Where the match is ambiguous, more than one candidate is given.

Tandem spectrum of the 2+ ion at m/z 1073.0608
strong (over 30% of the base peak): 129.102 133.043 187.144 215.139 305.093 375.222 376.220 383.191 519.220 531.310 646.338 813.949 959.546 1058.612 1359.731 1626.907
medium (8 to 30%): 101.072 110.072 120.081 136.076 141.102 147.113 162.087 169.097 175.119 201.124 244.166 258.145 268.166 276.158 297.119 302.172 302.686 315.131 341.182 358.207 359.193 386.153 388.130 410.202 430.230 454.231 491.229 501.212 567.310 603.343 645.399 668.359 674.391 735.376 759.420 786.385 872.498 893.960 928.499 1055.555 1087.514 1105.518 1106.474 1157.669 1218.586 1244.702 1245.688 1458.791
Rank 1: TLSGC(cam)PAVDSVVSLLDGVVEK
Match confidence: almost certain
Modified residues: carbamidomethylation on C5
Molecular formula: C92H157N23O33S
Calculated monoisotopic mass: 2144.1035 Da
Explained intensity: 67%
Backbone bonds with an ion: 17 of 20
Taxon: Homo sapiens
Residues the ladder does not order: T1-L2, P6-A7, G17-V18
Labelled peaks: 129.102: y1-H2O, 133.043: immonium C(cam), 141.102: internal-PA-CO, 147.113: y1, 169.097: internal-PA, 187.144: a2, 201.124: internal-LS, 215.139: b2, 258.145: y2-H2O, 268.166: internal-PAV, 276.158: y2, 302.172: b3, 305.093: internal-SGC(cam), 341.182: b4-H2O, 359.193: b4, 375.222: y3, 383.191: internal-PAVD, 491.229: a5, 501.212: b5-H2O, 519.220: b5, 531.310: y5, 646.338: y6, 759.420: y7, 786.385: b8, 813.949: y16^2, 872.498: y8, 893.960: y17^2, 959.546: y9, 1058.612: y10, 1087.514: b11, 1157.669: y11, 1244.702: y12, 1359.731: y13, 1458.791: y14, 1626.907: y16

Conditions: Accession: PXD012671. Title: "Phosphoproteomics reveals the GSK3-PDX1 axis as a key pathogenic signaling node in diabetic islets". The study's record names Homo sapiens and Mus musculus. Sample details: material: pancreatic islets. Proteins were digested with trypsin. Instrument: Q Exactive, HCD.